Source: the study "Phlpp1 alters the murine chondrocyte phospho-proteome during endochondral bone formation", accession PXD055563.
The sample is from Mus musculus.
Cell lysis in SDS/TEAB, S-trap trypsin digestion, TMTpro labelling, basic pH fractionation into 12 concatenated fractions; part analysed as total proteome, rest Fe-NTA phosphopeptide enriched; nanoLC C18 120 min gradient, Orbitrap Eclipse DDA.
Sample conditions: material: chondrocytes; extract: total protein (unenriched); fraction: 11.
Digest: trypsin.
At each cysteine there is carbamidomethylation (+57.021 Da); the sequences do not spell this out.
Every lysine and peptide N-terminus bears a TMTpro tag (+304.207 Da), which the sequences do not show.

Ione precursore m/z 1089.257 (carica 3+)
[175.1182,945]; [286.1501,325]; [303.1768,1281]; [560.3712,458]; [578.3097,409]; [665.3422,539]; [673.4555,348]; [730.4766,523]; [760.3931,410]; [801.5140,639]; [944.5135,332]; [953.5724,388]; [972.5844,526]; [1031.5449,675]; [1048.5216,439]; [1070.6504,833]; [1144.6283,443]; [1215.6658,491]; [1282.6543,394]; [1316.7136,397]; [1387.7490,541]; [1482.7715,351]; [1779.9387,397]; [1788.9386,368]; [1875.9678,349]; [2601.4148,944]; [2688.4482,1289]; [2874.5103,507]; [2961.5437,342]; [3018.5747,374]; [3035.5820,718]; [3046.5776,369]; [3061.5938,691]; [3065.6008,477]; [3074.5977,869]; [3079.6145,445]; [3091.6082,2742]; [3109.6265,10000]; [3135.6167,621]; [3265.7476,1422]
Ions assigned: no assignments
Top candidate: unassigned
Neutral mass: 3264.749 Da